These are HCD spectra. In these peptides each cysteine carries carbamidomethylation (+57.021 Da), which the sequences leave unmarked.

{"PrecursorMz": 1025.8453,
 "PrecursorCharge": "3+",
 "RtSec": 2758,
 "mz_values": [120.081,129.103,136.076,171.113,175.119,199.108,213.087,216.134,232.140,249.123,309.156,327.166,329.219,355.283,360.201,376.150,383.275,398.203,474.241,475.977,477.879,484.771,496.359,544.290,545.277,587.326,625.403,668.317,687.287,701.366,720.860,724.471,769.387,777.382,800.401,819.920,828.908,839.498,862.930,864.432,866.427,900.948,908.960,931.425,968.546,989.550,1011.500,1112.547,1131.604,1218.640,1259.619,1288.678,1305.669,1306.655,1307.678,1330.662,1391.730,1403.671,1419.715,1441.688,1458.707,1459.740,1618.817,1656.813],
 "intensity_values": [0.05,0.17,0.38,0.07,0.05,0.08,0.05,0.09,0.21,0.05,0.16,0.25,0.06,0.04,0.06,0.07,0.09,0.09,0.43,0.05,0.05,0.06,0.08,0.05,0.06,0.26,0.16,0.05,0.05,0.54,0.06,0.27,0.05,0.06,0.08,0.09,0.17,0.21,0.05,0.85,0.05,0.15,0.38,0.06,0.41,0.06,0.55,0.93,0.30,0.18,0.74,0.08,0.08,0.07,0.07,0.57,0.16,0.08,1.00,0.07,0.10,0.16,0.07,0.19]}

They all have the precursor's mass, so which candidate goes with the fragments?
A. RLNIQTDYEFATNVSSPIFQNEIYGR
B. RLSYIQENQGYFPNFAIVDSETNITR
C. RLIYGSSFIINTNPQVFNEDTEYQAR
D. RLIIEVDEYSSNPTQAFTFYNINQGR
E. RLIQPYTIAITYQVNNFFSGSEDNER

Answer: D
The matched b and y ions number 4 for A, 3 for B, 3 for C, 27 for D and 3 for E.

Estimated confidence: high
Peak labels: [(175.119, "y1 +R"), (232.140, "y2 +G"), (360.201, "y3 +Q"), (474.241, "y4 +N"), (587.326, "y5 +I"), (701.366, "y6 +N"), (864.432, "y7 +Y"), (1011.500, "y8 +F"), (1112.547, "y9 +T"), (1259.619, "y10 +F"), (1330.662, "y11 +A"), (1458.707, "y12 +Q"), (1656.813, "y14 +PT"), (828.908, "y14++"), (1403.671, "y24++"), (383.275, "b3 +RLI"), (496.359, "b4 +I"), (625.403, "b5 +E"), (724.471, "b6 +V"), (839.498, "b7 +D"), (968.546, "b8 +E"), (484.771, "b8++"), (1131.604, "b9 +Y"), (1218.640, "b10 +S"), (1305.669, "b11 +S"), (1419.715, "b12 +N"), (908.960, "b16++"), (1441.688, "y12-NH3"), (720.860, "y12-H2O++"), (800.401, "b14-H2O++"), (355.283, "a3"), (171.113, "internal PT-CO"), (199.108, "internal PT"), (249.123, "internal FT"), (309.156, "internal PTQ-H2O"), (327.166, "internal PTQ"), (398.203, "internal PTQA"), (120.081, "Imm-F"), (136.076, "Imm-Y")]